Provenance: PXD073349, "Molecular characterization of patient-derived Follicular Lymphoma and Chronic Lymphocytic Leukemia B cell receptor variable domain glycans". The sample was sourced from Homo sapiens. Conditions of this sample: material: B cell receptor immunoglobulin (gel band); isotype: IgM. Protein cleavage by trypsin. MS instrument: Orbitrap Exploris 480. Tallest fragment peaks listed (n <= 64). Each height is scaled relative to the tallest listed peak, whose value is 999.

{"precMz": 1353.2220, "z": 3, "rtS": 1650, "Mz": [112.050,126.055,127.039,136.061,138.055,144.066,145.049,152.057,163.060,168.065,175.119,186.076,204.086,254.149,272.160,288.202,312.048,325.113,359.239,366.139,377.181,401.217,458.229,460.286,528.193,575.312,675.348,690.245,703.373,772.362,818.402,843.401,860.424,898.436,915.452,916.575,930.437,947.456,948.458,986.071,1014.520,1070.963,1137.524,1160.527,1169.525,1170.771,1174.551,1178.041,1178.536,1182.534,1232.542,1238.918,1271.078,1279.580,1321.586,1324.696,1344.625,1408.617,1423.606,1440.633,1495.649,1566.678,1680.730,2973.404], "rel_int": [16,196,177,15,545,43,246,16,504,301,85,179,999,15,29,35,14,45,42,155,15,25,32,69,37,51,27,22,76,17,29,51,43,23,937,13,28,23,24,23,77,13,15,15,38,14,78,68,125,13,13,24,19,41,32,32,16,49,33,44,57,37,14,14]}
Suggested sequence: GLTFQQN[+1702.5813]ASSM[+15.9949]C[+57.0215]VPDQDTAIR (prob. 90%)
Precursor mass error: -0.1 ppm
Intensity explained: 75%
Bonds covered: 16 of 20
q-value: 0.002
Interpreted peaks:
138.055 → ox HexNAc fragment
144.066 → ox HexNAc fragment
168.065 → ox HexNAc-2H2O
175.119 → y1
186.076 → ox HexNAc-H2O
204.086 → ox HexNAc
254.149 → b3-H2O
272.160 → b3
288.202 → y2
359.239 → y3
366.139 → ox HexHexNAc
377.181 → internal TFQ
401.217 → b4-H2O
458.229 → y8 2+
460.286 → y4
528.193 → ox Hex2HexNAc
575.312 → y5
675.348 → b6
703.373 → y6
772.362 → b7-NH3
818.402 → y7
843.401 → b8-NH3
860.424 → b8
915.452 → y8
930.437 → b9-NH3
947.456 → b9
948.458 → b9 isotope
1014.520 → y9
1174.551 → y10
1178.041 → Y0 2+
1178.536 → Y0 2+ isotope
1279.580 → Y1 2+
1321.586 → y11
1344.625 → y12-CH4SO
1408.617 → y12
1423.606 → b13-NH3
1440.633 → b13
1495.649 → y13
1566.678 → y14
1680.730 → y15